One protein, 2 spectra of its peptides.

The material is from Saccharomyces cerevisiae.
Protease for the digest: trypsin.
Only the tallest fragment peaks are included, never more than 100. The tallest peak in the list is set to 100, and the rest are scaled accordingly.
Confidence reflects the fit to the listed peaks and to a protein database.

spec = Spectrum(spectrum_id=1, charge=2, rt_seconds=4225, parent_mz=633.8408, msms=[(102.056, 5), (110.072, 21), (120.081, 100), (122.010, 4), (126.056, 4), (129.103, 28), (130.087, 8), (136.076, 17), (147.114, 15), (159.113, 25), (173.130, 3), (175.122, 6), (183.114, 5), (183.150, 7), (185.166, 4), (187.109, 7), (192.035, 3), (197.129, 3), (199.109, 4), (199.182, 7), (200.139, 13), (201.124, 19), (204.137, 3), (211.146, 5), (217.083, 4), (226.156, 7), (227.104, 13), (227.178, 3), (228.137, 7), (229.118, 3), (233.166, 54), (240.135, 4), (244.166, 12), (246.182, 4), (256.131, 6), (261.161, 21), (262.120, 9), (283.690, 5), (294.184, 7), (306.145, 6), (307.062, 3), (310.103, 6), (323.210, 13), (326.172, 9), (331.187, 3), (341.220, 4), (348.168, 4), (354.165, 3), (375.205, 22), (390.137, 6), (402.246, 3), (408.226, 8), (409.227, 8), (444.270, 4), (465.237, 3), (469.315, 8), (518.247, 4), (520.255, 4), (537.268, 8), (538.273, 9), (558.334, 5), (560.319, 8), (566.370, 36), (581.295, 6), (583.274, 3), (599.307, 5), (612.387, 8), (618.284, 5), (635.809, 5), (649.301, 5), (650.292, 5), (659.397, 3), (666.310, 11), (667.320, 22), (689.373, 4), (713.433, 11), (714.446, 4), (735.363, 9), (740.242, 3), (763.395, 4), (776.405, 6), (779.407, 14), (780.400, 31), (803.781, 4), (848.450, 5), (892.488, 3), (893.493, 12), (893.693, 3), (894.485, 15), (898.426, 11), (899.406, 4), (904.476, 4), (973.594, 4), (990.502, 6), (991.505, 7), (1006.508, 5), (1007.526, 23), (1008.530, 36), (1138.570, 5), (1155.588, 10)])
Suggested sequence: LFNLLEENFK (99%)
Fragment matches: 147.114 (y1 +K); 294.184 (y2 +F); 408.226 (y3 +N); 537.268 (y4 +E); 666.310 (y5 +E); 779.407 (y6 +L); 892.488 (y7 +L); 1006.508 (y8 +N); 261.161 (b2 +LF); 375.205 (b3 +N); 129.103 (y1-H2O); 130.087 (y1-NH3); 233.166 (a2); 341.220 (int. NLL); 102.056 (imm E); 120.081 (imm F)

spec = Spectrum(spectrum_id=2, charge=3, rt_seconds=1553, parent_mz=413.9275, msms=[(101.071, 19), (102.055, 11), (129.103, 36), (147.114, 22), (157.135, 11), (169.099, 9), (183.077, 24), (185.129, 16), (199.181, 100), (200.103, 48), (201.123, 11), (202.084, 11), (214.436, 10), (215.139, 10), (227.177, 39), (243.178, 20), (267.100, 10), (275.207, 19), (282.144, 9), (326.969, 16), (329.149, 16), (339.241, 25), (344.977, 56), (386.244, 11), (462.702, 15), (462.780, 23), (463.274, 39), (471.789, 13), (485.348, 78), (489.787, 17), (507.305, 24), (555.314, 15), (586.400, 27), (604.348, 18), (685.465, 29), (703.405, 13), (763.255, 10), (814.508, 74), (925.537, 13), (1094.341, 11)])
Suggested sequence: LLAQEVTPLKK (99%)
Fragment matches: 147.114 (y1 +K); 275.207 (y2 +K); 485.348 (y4 +PL); 243.178 (y4++); 586.400 (y5 +T); 685.465 (y6 +V); 814.508 (y7 +E); 471.789 (y8++ +Q); 507.305 (y9++ +A); 227.177 (b2 +LL); 555.314 (b5 +AQE); 129.103 (y1-H2O); 925.537 (y8-NH3); 462.780 (y8-H2O++); 463.274 (y8-NH3++); 199.181 (a2); 157.135 (int. LA-CO); 185.129 (int. LA); 200.103 (int. AQ); 201.123 (int. VT); 329.149 (int. AQE); 339.241 (int. PLK); 101.071 (imm Q); 102.055 (imm E)

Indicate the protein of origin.
Mitochondrial 2-methylisocitrate lyase ICL2 (ICL2, Q12031).

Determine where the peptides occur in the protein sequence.
LFNLLEENFK (94-103), LLAQEVTPLKK (380-390).

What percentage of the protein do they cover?
Coverage by residue: 21 of 575 (4%).